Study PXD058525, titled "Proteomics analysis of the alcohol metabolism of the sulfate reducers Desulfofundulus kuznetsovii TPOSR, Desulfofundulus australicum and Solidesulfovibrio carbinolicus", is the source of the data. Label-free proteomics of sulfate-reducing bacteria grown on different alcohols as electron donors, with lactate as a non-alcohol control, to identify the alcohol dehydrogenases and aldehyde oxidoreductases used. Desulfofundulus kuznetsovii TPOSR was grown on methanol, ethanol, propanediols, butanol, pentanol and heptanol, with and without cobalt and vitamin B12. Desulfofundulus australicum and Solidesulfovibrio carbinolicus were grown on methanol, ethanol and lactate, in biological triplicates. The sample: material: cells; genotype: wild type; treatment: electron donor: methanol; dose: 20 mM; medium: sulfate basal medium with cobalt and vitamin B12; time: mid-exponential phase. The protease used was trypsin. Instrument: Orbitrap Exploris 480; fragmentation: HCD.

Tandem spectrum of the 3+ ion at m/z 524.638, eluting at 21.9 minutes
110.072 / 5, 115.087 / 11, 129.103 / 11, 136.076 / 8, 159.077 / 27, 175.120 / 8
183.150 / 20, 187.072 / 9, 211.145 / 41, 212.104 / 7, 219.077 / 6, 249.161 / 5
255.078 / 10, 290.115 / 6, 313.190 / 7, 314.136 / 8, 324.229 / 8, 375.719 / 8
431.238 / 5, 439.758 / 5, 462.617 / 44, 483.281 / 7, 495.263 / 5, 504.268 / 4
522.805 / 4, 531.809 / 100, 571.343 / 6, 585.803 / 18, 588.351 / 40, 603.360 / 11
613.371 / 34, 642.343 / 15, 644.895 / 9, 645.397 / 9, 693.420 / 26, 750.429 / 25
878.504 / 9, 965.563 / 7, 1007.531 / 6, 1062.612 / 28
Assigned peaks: 531.809 is y9++, 462.617 is y12+++, 211.145 is int PL, 588.351 is y10++, 1062.612 is y9+, 159.077 is a2+, 693.420 is y12++, 750.429 is y6+, 183.150 is int PL-CO, 603.360 is y5+, 645.397 is y11++ M+1, 187.072 is b2+, 644.895 is y11++, 324.229 is int PLI, 375.719 is y6++, 175.120 is y1+, 965.563 is y8+, 483.281 is y8++, 313.190 is int PSK, 522.805 is y9-H2O++
Best hit: DAPLIPSKFSVNKR
Assignment confidence: 99%
Chemical formula: C71H118N20O20
Backbone bonds with an ion: 8 of 13
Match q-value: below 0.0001
Protein: Disulfide reductase (C3Y92_00565, A0A4P6HJ47)